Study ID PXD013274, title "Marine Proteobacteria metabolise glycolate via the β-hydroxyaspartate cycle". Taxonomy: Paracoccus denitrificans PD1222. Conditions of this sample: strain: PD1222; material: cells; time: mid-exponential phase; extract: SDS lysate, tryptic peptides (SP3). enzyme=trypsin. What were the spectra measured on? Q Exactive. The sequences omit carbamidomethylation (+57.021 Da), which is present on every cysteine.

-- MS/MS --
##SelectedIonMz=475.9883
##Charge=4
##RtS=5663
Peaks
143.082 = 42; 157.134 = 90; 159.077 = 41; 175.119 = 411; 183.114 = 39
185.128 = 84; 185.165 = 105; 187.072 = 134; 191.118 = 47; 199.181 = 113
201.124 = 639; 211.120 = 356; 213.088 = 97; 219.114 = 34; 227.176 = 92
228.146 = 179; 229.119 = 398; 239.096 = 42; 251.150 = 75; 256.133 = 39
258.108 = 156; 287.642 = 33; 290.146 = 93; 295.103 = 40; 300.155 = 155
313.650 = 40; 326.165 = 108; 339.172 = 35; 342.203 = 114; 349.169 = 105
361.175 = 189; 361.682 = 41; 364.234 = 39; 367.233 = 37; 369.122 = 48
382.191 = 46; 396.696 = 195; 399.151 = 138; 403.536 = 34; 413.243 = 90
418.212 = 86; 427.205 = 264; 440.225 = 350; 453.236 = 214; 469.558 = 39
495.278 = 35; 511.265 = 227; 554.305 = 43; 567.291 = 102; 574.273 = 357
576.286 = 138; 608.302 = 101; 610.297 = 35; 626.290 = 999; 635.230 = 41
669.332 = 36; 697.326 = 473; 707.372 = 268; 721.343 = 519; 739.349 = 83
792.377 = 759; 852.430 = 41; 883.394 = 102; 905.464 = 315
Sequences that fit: {"ARPDADAADLLAFFHDR": "secure, 99%"}
Mods: none; Molecular formula: C84H125N25O26; Monoisotopic mass: 1899.9228 Da; Share of listed intensity explained: 85%; Cleavages seen: 14 of 16; Protein match: Glycine--tRNA ligase beta subunit (glyS, A1AZF8); Species: Paracoccus denitrificans
Assignments: y1 +R 175.119, y2 +D 290.146, y3 +H 427.205, y4 +F 574.273, y4++ 287.642, y5 +F 721.343, y5++ 361.175, y6 +A 792.377, y6++ 396.696, y7 +L 905.464, y7++ 453.236, y9++ +DL 567.291, b2 +AR 228.146, b4 +PD 440.225, b5 +A 511.265, b5++ 256.133, b6 +D 626.290, b6++ 313.650, b7 +A 697.326, b7++ 349.169, b9 +AD 883.394, b2-NH3 211.120, a7 669.332, int(AA) 143.082, int(LA-CO) 157.134, int(DA-CO) 159.077, int(LA) 185.128, int(DA) 187.072, int(AF-CO) 191.118, int(LL-CO) 199.181, int(DL-CO) 201.124, int(PD) 213.088, int(AF) 219.114, int(LL) 227.176, int(DL) 229.119, int(ADA) 258.108, int(ADL) 300.155, int(DLL) 342.203, int(PDAD) 399.151, int(ADLL) 413.243